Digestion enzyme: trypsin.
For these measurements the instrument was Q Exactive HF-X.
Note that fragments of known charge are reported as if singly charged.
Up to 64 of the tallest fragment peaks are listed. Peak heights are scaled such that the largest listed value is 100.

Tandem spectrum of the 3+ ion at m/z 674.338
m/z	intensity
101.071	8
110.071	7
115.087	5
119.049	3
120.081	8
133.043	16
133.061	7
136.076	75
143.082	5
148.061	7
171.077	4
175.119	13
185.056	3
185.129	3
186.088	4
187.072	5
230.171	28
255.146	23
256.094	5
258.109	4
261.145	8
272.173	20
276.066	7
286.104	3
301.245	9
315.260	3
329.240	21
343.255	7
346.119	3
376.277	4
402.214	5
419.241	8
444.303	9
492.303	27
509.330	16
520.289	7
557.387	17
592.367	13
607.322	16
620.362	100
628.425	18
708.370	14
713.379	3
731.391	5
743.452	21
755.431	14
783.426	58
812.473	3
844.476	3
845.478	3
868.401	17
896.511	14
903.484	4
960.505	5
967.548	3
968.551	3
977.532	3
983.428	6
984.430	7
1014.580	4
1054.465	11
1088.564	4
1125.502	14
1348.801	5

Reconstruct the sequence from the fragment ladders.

Since the precursor at m/z 674.338 has charge 3+, its neutral mass is 2019.992 Da.

y series from the C-terminal end, starting value H2O + H+ (19.018):
y1 175.119: +156.101 = R
y2 272.173: +97.054 = P
y3 419.241: +147.068 = F
y4 520.289: +101.048 = T
y5 607.322: +87.033 = S
y6 708.370: +101.048 = T
y7 868.401: +160.031 = C(+57.02)
y8 983.428: +115.027 = D
y9 1054.465: +71.037 = A
y10 1125.502: +71.037 = A
Gap between the last y ion and the whole peptide (MH+): 895.50 = a gap that this step does not resolve

We read the b series from the N-terminus, starting from a proton (1.007):
b1 329.240: +328.233 = V with the terminal +229.16
b2 492.303: +163.063 = Y
b3 620.362: +128.059 = Q
b4 783.426: +163.064 = Y
b5 896.511: +113.085 = L/I
b6 967.548: +71.037 = A

With a calculated mass of 2019.993 Da, (tmt)-VYQYLAADC(cam)TSTFPR is the matched peptide. The ladders do not distinguish L from I.

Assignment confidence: 99%
Fragment assignments: y1 (175.119) | y2 (272.173) | y3 (419.241) | y4 (520.289) | y5 (607.322) | y6 (708.370) | y7 (868.401) | y8 (983.428) | y9 (1054.465) | y10 (1125.502) | b1 (329.240) | b2 (492.303) | b3 (620.362) | b4 (783.426) | b5 (896.511) | b6 (967.548) | y2-NH3 (255.146) | y3-NH3 (402.214) | a1 (301.245) | a3 (592.367) | a4 (755.431) | int. AA-CO (115.087) | int. AA (143.082) | int. LA (185.129) | int. AD (187.072) | int. AAD (258.109) | int. DC(cam) (276.066) | immonium Q (101.071) | immonium F (120.081) | immonium C(cam) (133.043) | immonium Y (136.076) | cleaved tag (230.171) | b6 isotope (968.551)